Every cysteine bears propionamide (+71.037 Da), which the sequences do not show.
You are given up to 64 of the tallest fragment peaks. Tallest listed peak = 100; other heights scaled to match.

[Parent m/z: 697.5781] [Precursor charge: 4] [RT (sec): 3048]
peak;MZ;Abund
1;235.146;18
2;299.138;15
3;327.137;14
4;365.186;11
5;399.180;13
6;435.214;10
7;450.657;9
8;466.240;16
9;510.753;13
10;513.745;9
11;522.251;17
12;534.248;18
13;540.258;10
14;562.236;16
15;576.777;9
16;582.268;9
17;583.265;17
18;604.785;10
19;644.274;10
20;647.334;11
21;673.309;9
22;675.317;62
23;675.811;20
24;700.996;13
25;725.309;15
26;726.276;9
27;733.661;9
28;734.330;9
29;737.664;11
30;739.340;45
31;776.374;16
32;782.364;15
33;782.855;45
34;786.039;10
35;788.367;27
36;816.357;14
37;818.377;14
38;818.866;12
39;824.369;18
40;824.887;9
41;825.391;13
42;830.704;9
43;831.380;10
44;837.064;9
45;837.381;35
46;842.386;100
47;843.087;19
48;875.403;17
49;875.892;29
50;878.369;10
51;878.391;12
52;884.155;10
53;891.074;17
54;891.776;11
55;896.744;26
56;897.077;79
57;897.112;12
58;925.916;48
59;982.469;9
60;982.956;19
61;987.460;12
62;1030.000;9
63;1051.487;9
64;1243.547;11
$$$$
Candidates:
  VYYFNHITNASQWERPSGN[+0.9840]SSSGGK, 0.95
Theoretical neutral mass: 2786.2685 Da
Mass error: +5.3 ppm
Explained intensity: 53%
Protein: Peptidyl-prolyl cis-trans isomerase NIMA-interacting 1 (PIN1, Q13526)
Residues: 22-46
Order not fixed by the main ion series: Y3-N5, E14-R15, P16-N19, S21-K25
Peak identities: 435.21 is y5, 522.25 is y6, 878.39 is y10, 582.27 is y12(2+), 675.32 is y13(2+), 739.34 is y14(2+), 782.86 is y15(2+), 818.38 is y16(2+), 875.40 is y17(2+), 925.92 is y18(2+), 982.47 is y19(2+), 701.00 is y20(3+), 842.39 is y23(3+), 896.74 is y24(3+), 824.37 is b6, 576.78 is b9(2+), 510.75 is b8-18(2+), 235.15 is a2, 299.14 is int. YY-28, 327.14 is int. YY, 399.18 is int. FNH, 466.24 is int. NHIT, 897.08 is y24(3+) isotope

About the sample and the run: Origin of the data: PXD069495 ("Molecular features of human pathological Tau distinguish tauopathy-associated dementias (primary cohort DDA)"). This sample is of Homo sapiens origin. Conditions of this sample: material: cerebral cortex; clinical group: chronic traumatic encephalopathy; extract: sarkosyl-insoluble fraction. Peptides were generated by digestion with trypsin. The instrument in this experiment was timsTOF Pro.